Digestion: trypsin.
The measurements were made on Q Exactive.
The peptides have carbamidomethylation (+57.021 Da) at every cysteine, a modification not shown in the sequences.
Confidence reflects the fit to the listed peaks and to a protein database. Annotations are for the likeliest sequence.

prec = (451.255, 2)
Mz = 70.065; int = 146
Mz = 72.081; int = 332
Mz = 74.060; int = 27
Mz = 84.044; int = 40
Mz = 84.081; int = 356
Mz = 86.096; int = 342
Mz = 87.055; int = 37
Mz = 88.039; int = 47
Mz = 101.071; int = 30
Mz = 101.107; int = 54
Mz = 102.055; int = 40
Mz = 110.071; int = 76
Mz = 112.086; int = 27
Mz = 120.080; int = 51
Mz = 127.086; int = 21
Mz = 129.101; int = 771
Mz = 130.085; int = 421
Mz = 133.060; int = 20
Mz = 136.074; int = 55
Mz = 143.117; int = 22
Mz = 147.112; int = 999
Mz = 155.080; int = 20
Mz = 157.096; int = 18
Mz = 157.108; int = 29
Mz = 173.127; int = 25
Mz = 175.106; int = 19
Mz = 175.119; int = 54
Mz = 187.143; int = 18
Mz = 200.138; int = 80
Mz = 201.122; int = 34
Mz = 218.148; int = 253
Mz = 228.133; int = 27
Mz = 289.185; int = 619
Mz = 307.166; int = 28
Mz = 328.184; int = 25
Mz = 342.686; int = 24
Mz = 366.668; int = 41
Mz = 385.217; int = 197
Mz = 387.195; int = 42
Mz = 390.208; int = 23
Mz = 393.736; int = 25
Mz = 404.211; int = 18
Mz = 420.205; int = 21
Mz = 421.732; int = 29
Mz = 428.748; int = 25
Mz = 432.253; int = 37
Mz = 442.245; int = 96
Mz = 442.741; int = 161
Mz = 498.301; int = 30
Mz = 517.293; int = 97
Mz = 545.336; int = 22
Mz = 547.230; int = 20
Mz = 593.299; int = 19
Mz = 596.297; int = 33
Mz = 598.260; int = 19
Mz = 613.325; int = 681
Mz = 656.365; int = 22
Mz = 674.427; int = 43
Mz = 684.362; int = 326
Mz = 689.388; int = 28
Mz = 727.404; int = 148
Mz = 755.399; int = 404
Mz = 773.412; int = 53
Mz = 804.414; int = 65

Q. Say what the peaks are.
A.
* 147.11 = y1 +K
* 218.15 = y2 +A
* 289.19 = y3 +A
* 404.21 = y4 +D
* 517.29 = y5 +L
* 385.22 = b3 +RLD
* 498.30 = b4 +L
* 613.33 = b5 +D
* 307.17 = b5++
* 684.36 = b6 +A
* 342.69 = b6++
* 755.40 = b7 +A
* 129.10 = y1-H2O
* 130.09 = y1-NH3
* 200.14 = y2-H2O
* 201.12 = y2-NH3
* 596.30 = b5-NH3
* 656.37 = a6
* 727.40 = a7
* 442.74 = parent-NH3++
* 84.08 = immonium K-NH3
* 86.10 = immonium L/I
* 88.04 = immonium D
* 101.11 = immonium K
* 112.09 = immonium R-NH3

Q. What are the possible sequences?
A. {"RLDLDAAK": "confident, 99%"}